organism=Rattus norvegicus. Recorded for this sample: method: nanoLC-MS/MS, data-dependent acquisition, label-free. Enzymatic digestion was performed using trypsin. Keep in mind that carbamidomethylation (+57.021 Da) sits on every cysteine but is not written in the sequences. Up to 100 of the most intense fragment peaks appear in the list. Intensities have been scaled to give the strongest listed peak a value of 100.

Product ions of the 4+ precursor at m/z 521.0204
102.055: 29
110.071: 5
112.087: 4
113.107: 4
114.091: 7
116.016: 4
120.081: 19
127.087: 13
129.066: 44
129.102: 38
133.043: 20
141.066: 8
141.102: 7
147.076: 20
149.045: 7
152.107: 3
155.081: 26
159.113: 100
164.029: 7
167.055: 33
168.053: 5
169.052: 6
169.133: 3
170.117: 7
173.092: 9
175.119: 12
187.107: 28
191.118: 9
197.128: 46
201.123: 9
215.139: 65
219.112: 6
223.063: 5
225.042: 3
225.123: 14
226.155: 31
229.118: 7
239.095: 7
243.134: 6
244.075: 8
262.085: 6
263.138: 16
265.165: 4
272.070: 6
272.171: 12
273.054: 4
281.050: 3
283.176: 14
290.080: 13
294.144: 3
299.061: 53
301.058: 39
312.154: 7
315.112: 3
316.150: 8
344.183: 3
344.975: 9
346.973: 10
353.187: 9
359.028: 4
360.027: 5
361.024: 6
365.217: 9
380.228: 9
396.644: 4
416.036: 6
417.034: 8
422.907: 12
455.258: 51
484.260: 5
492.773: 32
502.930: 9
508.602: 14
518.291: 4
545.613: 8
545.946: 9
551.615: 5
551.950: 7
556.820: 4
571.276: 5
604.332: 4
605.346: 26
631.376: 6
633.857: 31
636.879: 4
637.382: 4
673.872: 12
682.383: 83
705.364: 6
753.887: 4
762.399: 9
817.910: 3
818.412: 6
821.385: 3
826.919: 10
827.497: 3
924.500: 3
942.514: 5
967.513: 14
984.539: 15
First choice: ELSVECPGPKPSLVCRPR, probability 99%
Mods: only the fixed ones; Chemical formula: C88H149N27O27S2; Calculated monoisotopic mass: 2080.0558 Da; Precursor error: -1.6 ppm; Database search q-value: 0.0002; Measured neutral mass: 2080.052 Da; Residues whose order the peaks leave open: E1-L2, S3-V4, P11-R16
Explained peaks: 175.12 = y1, 272.17 = y2, 984.54 = y8, 492.77 = y8++, 556.82 = y9++, 605.35 = y10++, 633.86 = y11++, 422.91 = y11+++, 682.38 = y12++, 455.26 = y12+++, 762.40 = y13++, 508.60 = y13+++, 826.92 = y14++, 551.62 = y14+++, 243.13 = b2, 571.28 = y4-NH3, 967.51 = y8-NH3, 484.26 = y8-NH3++, 673.87 = y12-NH3++, 753.89 = y13-NH3++, 817.91 = y14-H2O++, 225.12 = b2-H2O, 312.15 = b3-H2O, 102.06 = a1, 215.14 = a2, 283.18 = internal GPK, 315.11 = internal CPG, 316.15 = internal SVE, 380.23 = internal PGPK, 112.09 = Imm-R-NH3, 133.04 = Imm-C(cam), 551.95 = y14+++ isotope, 818.41 = y14-H2O++ isotope